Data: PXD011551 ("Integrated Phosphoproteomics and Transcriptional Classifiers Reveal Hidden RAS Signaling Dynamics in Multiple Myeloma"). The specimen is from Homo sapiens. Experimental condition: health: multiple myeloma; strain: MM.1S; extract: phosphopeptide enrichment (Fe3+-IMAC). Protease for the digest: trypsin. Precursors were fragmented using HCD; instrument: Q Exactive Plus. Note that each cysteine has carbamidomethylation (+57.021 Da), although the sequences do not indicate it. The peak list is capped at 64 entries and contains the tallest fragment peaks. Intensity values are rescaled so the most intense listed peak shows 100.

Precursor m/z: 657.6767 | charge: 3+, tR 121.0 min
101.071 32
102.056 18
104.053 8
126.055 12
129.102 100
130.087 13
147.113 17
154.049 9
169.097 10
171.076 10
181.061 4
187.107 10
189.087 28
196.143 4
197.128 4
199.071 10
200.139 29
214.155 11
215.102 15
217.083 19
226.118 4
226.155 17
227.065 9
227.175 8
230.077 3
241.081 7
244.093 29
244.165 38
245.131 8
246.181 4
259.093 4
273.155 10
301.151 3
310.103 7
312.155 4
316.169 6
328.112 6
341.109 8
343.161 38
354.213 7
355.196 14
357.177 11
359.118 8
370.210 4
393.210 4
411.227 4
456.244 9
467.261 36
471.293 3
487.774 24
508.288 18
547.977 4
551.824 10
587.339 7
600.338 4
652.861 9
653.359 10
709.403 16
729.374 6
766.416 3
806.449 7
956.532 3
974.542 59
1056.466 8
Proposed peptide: no confident match
Observed mass: 1970.008 Da